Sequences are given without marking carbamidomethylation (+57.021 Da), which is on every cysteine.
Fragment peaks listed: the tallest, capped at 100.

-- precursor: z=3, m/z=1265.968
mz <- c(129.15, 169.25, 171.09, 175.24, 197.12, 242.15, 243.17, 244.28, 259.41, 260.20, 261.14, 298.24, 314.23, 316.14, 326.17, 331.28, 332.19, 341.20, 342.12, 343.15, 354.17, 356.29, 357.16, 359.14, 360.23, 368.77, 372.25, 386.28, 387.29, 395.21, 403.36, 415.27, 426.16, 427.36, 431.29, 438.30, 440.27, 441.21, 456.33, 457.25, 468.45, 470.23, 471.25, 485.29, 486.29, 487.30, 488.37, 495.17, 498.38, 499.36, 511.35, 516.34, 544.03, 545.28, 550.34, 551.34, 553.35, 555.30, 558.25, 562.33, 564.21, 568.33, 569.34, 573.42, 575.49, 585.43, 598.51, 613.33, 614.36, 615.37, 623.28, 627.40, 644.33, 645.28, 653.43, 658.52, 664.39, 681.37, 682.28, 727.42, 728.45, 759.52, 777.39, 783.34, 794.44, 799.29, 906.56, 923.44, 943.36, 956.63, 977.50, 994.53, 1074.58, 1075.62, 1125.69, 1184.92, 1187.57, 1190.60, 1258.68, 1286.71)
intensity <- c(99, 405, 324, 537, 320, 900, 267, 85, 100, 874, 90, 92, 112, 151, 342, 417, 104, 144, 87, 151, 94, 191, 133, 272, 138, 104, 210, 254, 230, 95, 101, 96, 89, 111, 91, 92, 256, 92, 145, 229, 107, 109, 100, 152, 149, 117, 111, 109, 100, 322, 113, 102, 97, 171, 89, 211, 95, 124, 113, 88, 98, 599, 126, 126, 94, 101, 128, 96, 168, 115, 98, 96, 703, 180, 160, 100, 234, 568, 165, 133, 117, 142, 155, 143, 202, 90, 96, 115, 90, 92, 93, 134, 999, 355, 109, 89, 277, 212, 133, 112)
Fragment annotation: 175.24 y1 | 403.36 y3 | 516.34 y4 | 573.42 y5 | 644.33 y6 | 906.56 y8 | 977.50 y9 | 1074.58 y10 | 1187.57 y11 | 1286.71 y12 | 260.20 b3 | 359.14 b4 | 456.33 b5 | 555.30 b6 | 171.09 b2-H2O | 242.15 b3-H2O | 341.20 b4-H2O | 438.30 b5-H2O | 759.52 y7 or y20 3+ | 645.28 y6 13C | 1075.62 y10 13C
Shortlist:
- TSAVPVENQIIEAPAM[Oxidation]VFESQHDVLPAFDAGLLDR, 90%
Calculated monoisotopic mass: 3794.8825 Da
Share of listed intensity explained: 35%
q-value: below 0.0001
Neutral mass: 3794.882 Da
Order not fixed by the main ion series: T1-A3, E7-D23, F28-D29, L33-D34

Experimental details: Experimental condition: organism: Salmonella enterica serovar Typhimurium; material: cells; medium: M9CA medium with glucose. Protease: trypsin. The mass spectrometer used for acquisition was Orbitrap Fusion Lumos. Fragment masses are of low resolution, good to about 0.5 m/z.